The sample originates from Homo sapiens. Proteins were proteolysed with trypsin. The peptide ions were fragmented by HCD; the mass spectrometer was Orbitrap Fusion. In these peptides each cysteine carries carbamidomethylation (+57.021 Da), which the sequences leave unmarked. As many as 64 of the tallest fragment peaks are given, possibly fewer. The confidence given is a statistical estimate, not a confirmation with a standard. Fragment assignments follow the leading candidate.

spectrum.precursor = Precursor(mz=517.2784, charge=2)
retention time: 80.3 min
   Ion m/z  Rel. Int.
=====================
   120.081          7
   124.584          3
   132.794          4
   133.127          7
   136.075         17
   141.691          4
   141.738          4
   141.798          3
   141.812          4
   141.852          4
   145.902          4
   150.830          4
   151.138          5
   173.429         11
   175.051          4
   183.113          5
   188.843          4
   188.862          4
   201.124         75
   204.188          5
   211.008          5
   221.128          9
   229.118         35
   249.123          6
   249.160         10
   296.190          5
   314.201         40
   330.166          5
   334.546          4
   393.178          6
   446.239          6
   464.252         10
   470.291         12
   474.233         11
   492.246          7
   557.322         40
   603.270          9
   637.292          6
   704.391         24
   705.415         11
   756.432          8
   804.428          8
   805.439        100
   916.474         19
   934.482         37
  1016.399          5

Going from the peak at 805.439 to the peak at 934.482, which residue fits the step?
The spacing comes out at 129.043. That corresponds to glutamate (E), residue mass 129.043.

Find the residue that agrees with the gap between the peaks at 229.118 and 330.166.
That is a gap of 101.048, so it matches threonine (T) (residue mass 101.048).

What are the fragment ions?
{"151.138": "y1", "314.201": "y2", "470.291": "y4", "557.322": "y5", "704.391": "y6", "805.439": "y7", "934.482": "y8", "229.118": "b2", "330.166": "b3", "133.127": "y1-H2O", "296.190": "y2-H2O", "916.474": "y8-H2O", "201.124": "a2", "221.128": "internal TF-CO", "249.123": "internal TF", "393.178": "internal TFSG", "120.081": "immonium F", "136.075": "immonium Y"}

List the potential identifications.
{"VETFSGVYK[Label:2H(4)]": 0.99}

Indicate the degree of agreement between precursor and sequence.
That is an error of -0.7 ppm, since the calculated m/z is 517.2788.